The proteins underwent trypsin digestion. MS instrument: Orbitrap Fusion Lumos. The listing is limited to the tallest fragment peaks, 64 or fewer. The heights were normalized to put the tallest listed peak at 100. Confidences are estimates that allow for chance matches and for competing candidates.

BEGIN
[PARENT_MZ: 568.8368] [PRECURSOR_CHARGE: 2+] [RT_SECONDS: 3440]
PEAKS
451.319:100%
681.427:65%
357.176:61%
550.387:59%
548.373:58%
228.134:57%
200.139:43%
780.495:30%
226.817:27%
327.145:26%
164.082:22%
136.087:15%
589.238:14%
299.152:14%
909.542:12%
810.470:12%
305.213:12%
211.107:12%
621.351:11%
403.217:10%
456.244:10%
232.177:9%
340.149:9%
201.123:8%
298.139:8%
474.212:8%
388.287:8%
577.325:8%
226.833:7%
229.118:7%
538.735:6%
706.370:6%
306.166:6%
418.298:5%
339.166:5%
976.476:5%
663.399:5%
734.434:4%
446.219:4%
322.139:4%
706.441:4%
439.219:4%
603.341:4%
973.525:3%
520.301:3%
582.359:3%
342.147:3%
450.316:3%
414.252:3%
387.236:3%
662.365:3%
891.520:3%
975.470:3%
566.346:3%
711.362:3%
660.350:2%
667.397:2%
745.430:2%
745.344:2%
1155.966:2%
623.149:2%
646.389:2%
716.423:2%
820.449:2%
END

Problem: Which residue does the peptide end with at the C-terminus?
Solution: Lysine (K).

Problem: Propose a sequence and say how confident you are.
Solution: NLEVMVK(+304.21) (confidence 0.98)

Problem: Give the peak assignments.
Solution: {"451.319": "y1", "550.387": "y2", "681.427": "y3", "780.495": "y4", "909.542": "y5", "228.134": "b2", "357.176": "b3", "456.244": "b4", "891.520": "y5-H2O", "211.107": "b2-NH3", "339.166": "b3-H2O", "340.149": "b3-NH3", "439.219": "b4-NH3", "200.139": "a2", "201.123": "internal EV-CO", "229.118": "internal EV", "305.213": "intact tag"}

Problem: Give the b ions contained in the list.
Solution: b2, b3 and b4.

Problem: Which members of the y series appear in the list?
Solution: y1, y2, y3, y4 and y5.